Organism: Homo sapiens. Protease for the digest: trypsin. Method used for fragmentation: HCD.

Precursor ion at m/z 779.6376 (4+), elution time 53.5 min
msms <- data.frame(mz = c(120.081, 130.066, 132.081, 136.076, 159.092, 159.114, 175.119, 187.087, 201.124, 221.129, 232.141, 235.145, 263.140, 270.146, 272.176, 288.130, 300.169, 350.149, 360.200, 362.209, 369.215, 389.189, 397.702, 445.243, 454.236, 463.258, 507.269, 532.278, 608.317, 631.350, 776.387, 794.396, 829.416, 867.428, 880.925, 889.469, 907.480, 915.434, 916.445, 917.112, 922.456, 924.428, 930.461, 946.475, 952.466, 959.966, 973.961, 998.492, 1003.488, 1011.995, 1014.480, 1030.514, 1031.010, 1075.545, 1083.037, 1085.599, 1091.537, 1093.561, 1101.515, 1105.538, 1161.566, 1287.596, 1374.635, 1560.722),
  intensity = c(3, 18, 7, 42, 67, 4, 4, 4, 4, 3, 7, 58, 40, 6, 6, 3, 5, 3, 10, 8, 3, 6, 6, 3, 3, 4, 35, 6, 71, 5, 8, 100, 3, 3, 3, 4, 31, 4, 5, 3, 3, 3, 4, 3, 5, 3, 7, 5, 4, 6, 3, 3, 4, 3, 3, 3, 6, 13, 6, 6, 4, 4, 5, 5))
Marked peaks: y_1 +R 175.119; y_2 +G 232.141; y_3 +Q 360.200; y_4 +F 507.269; y_5 +T 608.317; y_6 +W 794.396; y_6 2+ 397.702; y_7 +L 907.480; y_8 +W 1093.561; b_2 +YV 263.140; b_3 +V 362.209; b_4 +T 463.258; b_16 2+ 930.461; b_17 2+ +Y 1011.995; b_19 2+ +WL 1161.566; y_6-H2O 776.387; y_6-NH3 2+ 389.189; y_7-H2O 889.469; y_8-H2O 1075.545; y_15-NH3 2+ 952.466; b_4-H2O 445.243; b_5-H2O 532.278; b_6-H2O 631.350; b_17-NH3 2+ 1003.488; a_2 235.145; int. VT 201.124; int. WL-CO 272.176; int. WL 300.169; int. YW 350.149; immonium F 120.081; immonium Y 136.076; immonium W 159.092
First choice: YVVTSVSWWSHKVDNAYWLWTFQGR
Chance of being right: 0.99
PTMs: none
Elemental formula: C150H203N37O37
Bond coverage: 12 of 24
Species: Homo sapiens
Observed mass: 3114.521 Da
Residues the ladder does not order: Y1-V2, S5-A16